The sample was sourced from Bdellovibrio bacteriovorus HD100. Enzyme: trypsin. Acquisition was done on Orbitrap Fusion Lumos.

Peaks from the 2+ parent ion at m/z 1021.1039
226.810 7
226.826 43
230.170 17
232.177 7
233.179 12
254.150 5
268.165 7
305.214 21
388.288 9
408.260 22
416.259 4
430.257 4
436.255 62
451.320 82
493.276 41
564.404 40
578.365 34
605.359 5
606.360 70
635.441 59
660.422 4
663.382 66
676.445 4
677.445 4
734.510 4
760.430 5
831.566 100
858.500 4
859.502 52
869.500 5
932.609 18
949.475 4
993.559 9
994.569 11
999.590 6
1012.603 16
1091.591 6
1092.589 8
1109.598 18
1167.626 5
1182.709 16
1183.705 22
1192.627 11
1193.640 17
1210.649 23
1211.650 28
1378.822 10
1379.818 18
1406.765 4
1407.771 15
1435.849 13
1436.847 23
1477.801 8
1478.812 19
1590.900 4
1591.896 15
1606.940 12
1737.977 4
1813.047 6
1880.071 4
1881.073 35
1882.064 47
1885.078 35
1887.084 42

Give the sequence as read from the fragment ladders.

Converting the precursor at m/z 1021.1039 (2+) to neutral mass gives 2040.193 Da.

y fragments, read from the C-terminus, starting with one water and one proton (19.018):
y1 451.320: +432.302 = K(+304.21)
y2 564.404: +113.084 = L/I
y3 635.441: +71.037 = A
y4 734.510: +99.069 = V
y5 831.566: +97.056 = P
y6 932.609: +101.043 = T
y8 1182.709: +250.100 = possibly S + Y
y10 1378.822: +196.113 = possibly P + V
y11 1435.849: +57.027 = G
Interval from the last y ion to the full peptide (MH+): 605.35 = a gap, not read here

b ladder from the N-terminus, baseline proton = 1.007:
b1 436.255: +435.248 = M with the terminal +304.21
b2 493.276: +57.021 = G
b3 606.360: +113.084 = L/I
b4 663.382: +57.022 = G
b5 760.430: +97.048 = P
b6 859.502: +99.072 = V
b8 1109.598: +250.096 = possibly C + F, or S + Y
b9 1210.649: +101.051 = T
b11 1406.765: +196.116 = possibly P + V
b12 1477.801: +71.036 = A
b13 1590.900: +113.099 = L/I
Taking water and the last b ion from MH+ leaves 432.29 = K(+304.21)

Putting the steps together: [TMTpro]-MGLGPV<250.096>TPVALK[TMTpro]. This is not a full sequence. Mass does not tell L from I, so L stands for either.

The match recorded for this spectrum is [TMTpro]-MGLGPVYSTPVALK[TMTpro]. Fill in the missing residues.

250.096 Da is YS, whose residues add up to 250.095.
The peptide's calculated mass is 2040.194 Da.

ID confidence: 99%
Identified fragments: 254.15 (int(GPV)), 268.17 (int(LGP)), 305.21 (tag ion), 408.26 (a1+), 436.26 (b1+), 451.32 (y1+), 493.28 (b2+), 564.40 (y2+), 578.37 (a3+), 606.36 (b3+), 635.44 (y3+), 663.38 (b4+), 734.51 (y4+), 760.43 (b5+), 831.57 (y5+), 859.50 (b6+), 932.61 (y6+), 1091.59 (b8-H2O+), 1092.59 (b8-H2O+ M+1), 1109.60 (b8+), 1182.71 (y8+), 1183.71 (y8+ M+1), 1192.63 (b9-H2O+), 1210.65 (b9+), 1211.65 (b9+ M+1), 1378.82 (y10+), 1406.77 (b11+), 1435.85 (y11+), 1477.80 (b12+), 1590.90 (b13+)